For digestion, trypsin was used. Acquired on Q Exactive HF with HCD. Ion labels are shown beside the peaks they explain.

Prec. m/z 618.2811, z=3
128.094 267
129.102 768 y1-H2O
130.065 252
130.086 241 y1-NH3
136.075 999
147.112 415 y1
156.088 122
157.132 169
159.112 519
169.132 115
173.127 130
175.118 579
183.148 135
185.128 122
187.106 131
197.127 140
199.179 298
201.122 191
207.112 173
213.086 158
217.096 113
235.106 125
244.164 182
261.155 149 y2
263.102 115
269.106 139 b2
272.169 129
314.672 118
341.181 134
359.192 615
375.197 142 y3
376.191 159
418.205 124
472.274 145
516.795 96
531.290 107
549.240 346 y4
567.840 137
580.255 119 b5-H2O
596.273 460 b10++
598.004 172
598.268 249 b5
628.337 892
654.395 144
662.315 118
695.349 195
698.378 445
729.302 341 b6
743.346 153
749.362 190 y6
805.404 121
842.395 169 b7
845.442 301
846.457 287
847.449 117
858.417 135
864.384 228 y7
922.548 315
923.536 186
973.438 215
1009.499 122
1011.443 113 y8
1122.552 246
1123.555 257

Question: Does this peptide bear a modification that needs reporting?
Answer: Yes, report propionamide on C12.

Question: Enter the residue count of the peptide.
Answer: The peptide is 15 residues long.

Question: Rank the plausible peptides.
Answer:
1. MHESLMLFDSIC(pam)NNK [90%]

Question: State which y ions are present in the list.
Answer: y1, y2, y3, y4, y6, y7 and y8.

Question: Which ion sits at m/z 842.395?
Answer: The ion b7 accounts for m/z 842.395: the first 7 residues (MHESLML), charge 1+.